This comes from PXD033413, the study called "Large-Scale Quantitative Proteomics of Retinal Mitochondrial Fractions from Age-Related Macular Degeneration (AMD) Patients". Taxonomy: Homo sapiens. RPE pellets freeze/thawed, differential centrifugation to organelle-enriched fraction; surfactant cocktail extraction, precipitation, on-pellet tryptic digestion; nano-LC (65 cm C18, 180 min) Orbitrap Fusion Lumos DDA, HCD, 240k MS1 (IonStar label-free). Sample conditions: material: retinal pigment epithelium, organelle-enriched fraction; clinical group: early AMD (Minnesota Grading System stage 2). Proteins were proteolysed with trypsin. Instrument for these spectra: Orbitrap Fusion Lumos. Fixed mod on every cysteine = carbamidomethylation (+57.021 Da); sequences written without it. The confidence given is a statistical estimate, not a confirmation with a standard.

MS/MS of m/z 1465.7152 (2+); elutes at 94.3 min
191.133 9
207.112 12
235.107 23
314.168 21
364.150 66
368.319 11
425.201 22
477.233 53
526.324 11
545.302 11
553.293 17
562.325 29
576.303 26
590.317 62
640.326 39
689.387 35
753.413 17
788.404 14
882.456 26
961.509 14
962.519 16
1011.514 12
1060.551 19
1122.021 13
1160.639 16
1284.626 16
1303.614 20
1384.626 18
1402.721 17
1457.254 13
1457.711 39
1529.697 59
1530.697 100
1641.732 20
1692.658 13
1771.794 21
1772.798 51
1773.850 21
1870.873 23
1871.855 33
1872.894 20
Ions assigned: 425.20 [y3+ +YDK], 553.29 [y4+ +K], 640.33 [y5+ +S], 753.41 [y6+ +I], 882.46 [y7+ +E], 1011.51 [y8+ +E], 1303.61 [y10+ +YE], 1529.70 [y12+ +PE], 1771.79 [y14+ +NQ], 1870.87 [y15+ +V], 235.11 [b2+ +YA], 364.15 [b3+ +E], 477.23 [b4+ +L], 590.32 [b5+ +L], 689.39 [b6+ +V], 961.51 [b9+ +SQG], 1060.55 [b10+ +V], 1773.85 [b16-NH3+], 207.11 [a2+], 562.33 [a5+], 314.17 [internal-AEL], 962.52 [b9+ isotope], 1530.70 [y12+ isotope]
Best match: YAELLVSQGVVNQPEYEEEISKYDK
Estimated confidence: 0.99
Modified residues: none
Formula: C131H200N30O46
Error: -2.5 ppm
Explained intensity: 67%
Cleavages seen: 16 of 24
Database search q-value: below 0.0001
Protein: 2-oxoglutarate dehydrogenase complex component E1 (OGDH, Q02218)
Protein positions: 540-564
Protein's organism: Homo sapiens
Precursor neutral mass: 2929.416 Da
Residues whose order the peaks leave open: Y1-A2, S7-G9, N12-Q13, P14-E15, Y16-E17, Y23-K25